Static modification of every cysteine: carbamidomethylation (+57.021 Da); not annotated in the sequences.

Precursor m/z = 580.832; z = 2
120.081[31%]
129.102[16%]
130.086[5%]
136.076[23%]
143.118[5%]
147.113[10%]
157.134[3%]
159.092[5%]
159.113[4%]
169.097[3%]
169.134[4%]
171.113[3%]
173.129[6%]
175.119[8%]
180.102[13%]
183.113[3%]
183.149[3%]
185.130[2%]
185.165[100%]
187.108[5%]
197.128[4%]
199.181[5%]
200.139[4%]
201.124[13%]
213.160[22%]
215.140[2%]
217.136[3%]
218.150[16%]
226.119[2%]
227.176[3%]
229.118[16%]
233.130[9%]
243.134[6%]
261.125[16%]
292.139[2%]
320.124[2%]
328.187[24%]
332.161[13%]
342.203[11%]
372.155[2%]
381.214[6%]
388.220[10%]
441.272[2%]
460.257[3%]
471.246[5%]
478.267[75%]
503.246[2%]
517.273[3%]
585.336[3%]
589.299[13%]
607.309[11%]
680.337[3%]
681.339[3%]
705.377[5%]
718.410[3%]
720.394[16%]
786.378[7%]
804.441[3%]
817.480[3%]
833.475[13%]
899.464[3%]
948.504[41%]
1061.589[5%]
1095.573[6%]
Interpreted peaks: a2 (185.165), y4 (478.267), y8 (948.504), b3 (328.187), immonium Y (136.076), b2 (213.160), ID internal (229.118), y2 (218.150), PY internal (261.125), y6 (720.394), y1-H2O (129.102), y5-H2O (589.299), y2-NH3 (201.124), PYA internal (332.161), y7 (833.475), IDL internal (342.203), y5 (607.309), y1 (147.113), PY-CO internal (233.130), LE internal (243.134), y3 (381.214), y1-NH3 (130.086), LL-CO internal (199.181), DLLE internal (471.246), y9 (1061.589), y2-H2O (200.139), LL internal (227.176), y4-H2O (460.257), b4 (441.272), LE-CO internal (215.140)
Best hit: VIDLLEPYAK (0.99)
Modifications: none
Calculated mass: 1159.6489 Da
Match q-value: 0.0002
Precursor neutral mass: 1159.649 Da

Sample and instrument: Digested with trypsin. The mass spectrometer used was Q Exactive HF, with HCD as the fragmentation method.